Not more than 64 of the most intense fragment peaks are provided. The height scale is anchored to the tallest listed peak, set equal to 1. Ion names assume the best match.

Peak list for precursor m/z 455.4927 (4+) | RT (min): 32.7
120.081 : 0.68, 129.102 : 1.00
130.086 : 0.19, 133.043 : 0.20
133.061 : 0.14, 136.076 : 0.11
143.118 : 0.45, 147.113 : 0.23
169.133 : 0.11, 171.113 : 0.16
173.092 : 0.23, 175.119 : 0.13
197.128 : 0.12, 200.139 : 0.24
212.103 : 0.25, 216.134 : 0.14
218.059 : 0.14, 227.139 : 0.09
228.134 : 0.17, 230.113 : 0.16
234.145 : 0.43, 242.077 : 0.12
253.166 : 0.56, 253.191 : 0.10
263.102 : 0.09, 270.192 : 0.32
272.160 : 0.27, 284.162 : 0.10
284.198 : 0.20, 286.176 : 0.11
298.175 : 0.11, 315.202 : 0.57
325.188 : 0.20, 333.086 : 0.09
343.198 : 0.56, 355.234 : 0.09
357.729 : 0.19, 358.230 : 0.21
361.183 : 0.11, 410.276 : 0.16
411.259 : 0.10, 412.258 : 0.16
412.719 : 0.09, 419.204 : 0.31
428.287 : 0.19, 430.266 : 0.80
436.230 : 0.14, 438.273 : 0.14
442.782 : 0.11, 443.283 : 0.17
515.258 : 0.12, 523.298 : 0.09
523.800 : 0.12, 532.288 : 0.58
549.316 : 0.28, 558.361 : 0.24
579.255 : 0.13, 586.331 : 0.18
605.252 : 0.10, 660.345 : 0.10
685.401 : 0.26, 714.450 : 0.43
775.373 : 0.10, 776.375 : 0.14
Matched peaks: 147.11 [y1 +K], 234.15 [y2 +S], 430.27 [y4 +PV], 558.36 [y5 +K], 714.45 [y7 +GV], 357.73 [y7++], 442.78 [y9++ +GI], 270.19 [b2 +IR], 532.29 [b4 +FD], 660.35 [b5 +Q], 775.37 [b6 +D], 129.10 [y1-H2O], 130.09 [y1-NH3], 216.13 [y2-H2O], 315.20 [y3-H2O], 412.26 [y4-H2O], 253.17 [b2-NH3], 515.26 [b4-NH3], 143.12 [internal GI-CO], 169.13 [internal PV-CO], 171.11 [internal GI], 197.13 [internal PV], 218.06 [internal C[Carbamidomethyl]G], 228.13 [internal GIG], 263.10 [internal FD], 284.16 [internal PVS], 333.09 [internal DC[Carbamidomethyl]G], 419.20 [internal RFD], 120.08 [immonium F], 133.04 [immonium C(cam)]
Peptide call: IRFDQDC[Carbamidomethyl]GIGVKPVSK - 0.99
Formula: C79H131N23O24S
Calculated monoisotopic mass: 1817.9458 Da
Intensity explained: 61%
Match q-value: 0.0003
Observed mass: 1817.942 Da

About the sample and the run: Enzyme: trypsin. MS/MS on Q Exactive Plus, fragmentation by HCD.